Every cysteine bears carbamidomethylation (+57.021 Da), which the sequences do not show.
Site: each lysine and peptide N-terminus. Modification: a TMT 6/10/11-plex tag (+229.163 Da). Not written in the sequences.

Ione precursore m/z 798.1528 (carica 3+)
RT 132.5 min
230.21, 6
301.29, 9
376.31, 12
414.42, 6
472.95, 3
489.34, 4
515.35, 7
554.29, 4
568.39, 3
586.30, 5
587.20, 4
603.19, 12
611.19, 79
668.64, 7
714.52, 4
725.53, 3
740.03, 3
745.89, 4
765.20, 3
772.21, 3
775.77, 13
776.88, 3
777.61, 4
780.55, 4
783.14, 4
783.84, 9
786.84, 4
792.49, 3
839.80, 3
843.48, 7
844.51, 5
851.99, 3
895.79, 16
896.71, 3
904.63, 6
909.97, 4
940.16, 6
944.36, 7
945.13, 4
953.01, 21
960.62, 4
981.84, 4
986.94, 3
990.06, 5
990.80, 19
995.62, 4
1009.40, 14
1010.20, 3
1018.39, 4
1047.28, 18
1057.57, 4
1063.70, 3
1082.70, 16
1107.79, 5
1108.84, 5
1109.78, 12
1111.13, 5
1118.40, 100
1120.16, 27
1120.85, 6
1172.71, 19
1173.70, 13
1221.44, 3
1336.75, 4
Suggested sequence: AITAQETIDLFKNIK
P(correct): 0.99
Close rivals: nothing close
PTMs: only the fixed ones; Error: +0.8 ppm; Backbone bonds with an ion: 13 of 14; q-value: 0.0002; Source protein: NAD(P) transhydrogenase, mitochondrial (PAPYR_8461, B0F474); Protein positions: 328-342; Observed mass: 2391.437 Da
Matched peaks: y1 (376.31); y2 (489.34); y4 (960.62); y5 (1107.79); y6^2 (611.19); y7^2 (668.64); y9^2 (775.77); y13^2 (990.06); b1 (301.29); b2 (414.42); b3 (515.35); b5 (714.52); b6 (843.48); b7^2 (472.95); b8 (1057.57); b9 (1172.71); b12^2 (895.79); b13^2 (953.01); b14^2 (1009.40); b4-H2O (568.39); y11^3 or y3 (603.19); b9 iso1 (1173.70)

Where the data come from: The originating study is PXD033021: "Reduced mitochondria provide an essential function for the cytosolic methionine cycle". The analysed material came from Paratrimastix pyriformis. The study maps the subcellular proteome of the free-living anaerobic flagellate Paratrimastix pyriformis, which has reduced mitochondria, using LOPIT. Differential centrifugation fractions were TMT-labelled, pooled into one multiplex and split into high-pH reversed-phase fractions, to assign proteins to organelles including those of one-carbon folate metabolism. Sample details: material: cells; tmt channels: differential centrifugation subcellular fractions (LOPIT). Protease: trypsin. How were the spectra acquired? On Orbitrap Fusion, using CID. Fragment tolerance: 0.5 m/z.